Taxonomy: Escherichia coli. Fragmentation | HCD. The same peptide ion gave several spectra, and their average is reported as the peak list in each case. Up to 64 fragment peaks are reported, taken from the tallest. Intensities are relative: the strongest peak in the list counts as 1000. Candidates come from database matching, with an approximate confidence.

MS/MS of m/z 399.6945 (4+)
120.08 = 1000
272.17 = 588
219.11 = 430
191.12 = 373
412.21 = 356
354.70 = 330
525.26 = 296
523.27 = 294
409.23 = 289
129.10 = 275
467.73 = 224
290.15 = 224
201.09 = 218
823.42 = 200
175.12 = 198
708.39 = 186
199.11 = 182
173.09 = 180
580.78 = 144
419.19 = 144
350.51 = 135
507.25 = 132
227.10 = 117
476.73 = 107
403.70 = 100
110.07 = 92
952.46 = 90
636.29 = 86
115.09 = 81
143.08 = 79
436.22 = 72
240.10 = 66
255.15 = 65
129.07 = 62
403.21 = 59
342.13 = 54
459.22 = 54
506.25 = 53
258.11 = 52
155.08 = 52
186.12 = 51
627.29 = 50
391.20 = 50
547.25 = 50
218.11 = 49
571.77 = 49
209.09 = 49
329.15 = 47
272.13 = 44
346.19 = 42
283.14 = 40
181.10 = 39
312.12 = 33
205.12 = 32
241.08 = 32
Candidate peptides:
1) FAAEQPEN[+0.9840]GKNHPR	0.99
Modifications: deamidation on N8 | Molecular formula: C68H102N22O23 | Calculated mass: 1594.7488 Da | Intensity explained: 87% | Order not fixed by the main ion series: F1-A2, G9-K10
Annotated peaks:
m/z 110.07: imm H
m/z 115.09: int(AA-CO)
m/z 120.08: imm F
m/z 143.08: int(AA)
m/z 173.09: int(AE-CO)
m/z 175.12: y1
m/z 186.12: int(GK)
m/z 191.12: a2
m/z 199.11: int(PE-CO)
m/z 201.09: int(AE)
m/z 205.12: y3²⁺
m/z 209.09: int(PE-H2O)
m/z 219.11: b2
m/z 227.10: int(PE)
m/z 240.10: int(EQ-H2O)
m/z 255.15: y2-NH3
m/z 258.11: int(EQ)
m/z 272.13: int(AAE)
m/z 272.17: y2
m/z 290.15: b3
m/z 329.15: int(AEQ)
m/z 342.13: int(PEN[+0.9840])
m/z 346.19: y6-NH3²⁺
m/z 350.51: y9³⁺
m/z 354.70: y6²⁺
m/z 391.20: a4
m/z 403.70: y7-NH3²⁺
m/z 409.23: y3
m/z 412.21: y7²⁺
m/z 419.19: b4
m/z 467.73: y8-H2O²⁺
m/z 476.73: y8²⁺
m/z 506.25: y4-NH3
m/z 523.27: y4
m/z 525.26: y9²⁺
m/z 547.25: b5
m/z 580.78: y10-NH3²⁺
m/z 708.39: y6
m/z 823.42: y7
m/z 952.46: y8